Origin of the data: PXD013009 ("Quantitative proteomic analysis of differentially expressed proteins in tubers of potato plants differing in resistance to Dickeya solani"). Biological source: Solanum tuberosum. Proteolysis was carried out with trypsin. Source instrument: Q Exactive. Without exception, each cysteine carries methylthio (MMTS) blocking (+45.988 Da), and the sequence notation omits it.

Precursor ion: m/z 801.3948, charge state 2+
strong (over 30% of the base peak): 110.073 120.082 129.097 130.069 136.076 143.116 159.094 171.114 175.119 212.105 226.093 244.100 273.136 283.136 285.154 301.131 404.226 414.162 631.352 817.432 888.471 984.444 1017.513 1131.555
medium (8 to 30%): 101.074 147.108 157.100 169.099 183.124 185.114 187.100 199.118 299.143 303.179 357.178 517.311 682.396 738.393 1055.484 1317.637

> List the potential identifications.
GLNWNEAWNITQR - very high

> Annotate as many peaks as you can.
143.116 -> a2, 159.094 -> imm W, 171.114 -> b2, 175.119 -> y1, 273.136 -> internal NW-CO, 285.154 -> b3, 301.131 -> internal NW, 303.179 -> y2, 404.226 -> y3, 517.311 -> y4, 631.352 -> y5, 817.432 -> y6, 888.471 -> y7, 1017.513 -> y8, 1131.555 -> y9, 1317.637 -> y10

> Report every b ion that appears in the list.
b2 and b3.

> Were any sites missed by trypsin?
Missed sites: 0.